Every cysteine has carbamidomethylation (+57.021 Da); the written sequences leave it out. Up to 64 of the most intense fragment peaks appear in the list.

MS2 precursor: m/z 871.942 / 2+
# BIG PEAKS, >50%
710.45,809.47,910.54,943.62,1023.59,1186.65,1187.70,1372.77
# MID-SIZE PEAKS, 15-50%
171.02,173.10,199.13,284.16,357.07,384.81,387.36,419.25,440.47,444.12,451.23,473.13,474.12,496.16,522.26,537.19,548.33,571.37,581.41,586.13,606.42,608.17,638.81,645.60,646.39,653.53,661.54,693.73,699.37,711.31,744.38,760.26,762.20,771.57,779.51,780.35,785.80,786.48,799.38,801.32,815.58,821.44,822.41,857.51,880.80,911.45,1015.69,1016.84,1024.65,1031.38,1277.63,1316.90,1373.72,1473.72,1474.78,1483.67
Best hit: TAPTGEYLTVGSFMIR - 0.99
Modified residues: none
Elemental formula: C78H123N19O24S
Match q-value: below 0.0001
Order taken from the database: G5-E6, G11-F13, M14-R16
Fragment assignments: 173.10 [b2+] | 419.25 [y3+] | 548.33 [y4-H2O+] | 710.45 [y6+] | 711.31 [y6+ M+1] | 809.47 [y7+] | 821.44 [y15++] | 910.54 [y8+] | 911.45 [y8+ M+1] | 1023.59 [y9+] | 1024.65 [y9+ M+1] | 1186.65 [y10+] | 1187.70 [y10+ M+1] | 1372.77 [y12+] | 1373.72 [y12+ M+1] | 1473.72 [y13+] | 1474.78 [y13+ M+1]

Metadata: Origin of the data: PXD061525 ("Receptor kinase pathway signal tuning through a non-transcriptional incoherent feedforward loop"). The sample was prepared from Arabidopsis thaliana. The study asks how CLE45 peptide signalling through the receptor kinase BAM3 regulates its downstream effector MAKR5 in Arabidopsis vascular development. MAKR5-GFP was immunoprecipitated from wild-type or bam3-2 backgrounds after mock or CLE45 treatment in three experiments (roots, seedlings, VISUAL-assay cotyledons). Interactors and MAKR5 phosphorylation were analysed by LC-MS/MS. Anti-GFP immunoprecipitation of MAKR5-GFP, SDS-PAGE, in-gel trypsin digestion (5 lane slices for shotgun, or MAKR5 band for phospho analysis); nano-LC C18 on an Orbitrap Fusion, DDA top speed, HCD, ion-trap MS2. Sample conditions: treatment: CLE45 peptide; material: roots; dose: 20 nM; time: 3 h treatment; extract: anti-GFP immunoprecipitate, gel lane 15-250 kDa. Enzyme used for proteolysis: trypsin. Which instrument? Orbitrap Fusion. Expect fragment mass errors of up to 0.5 m/z.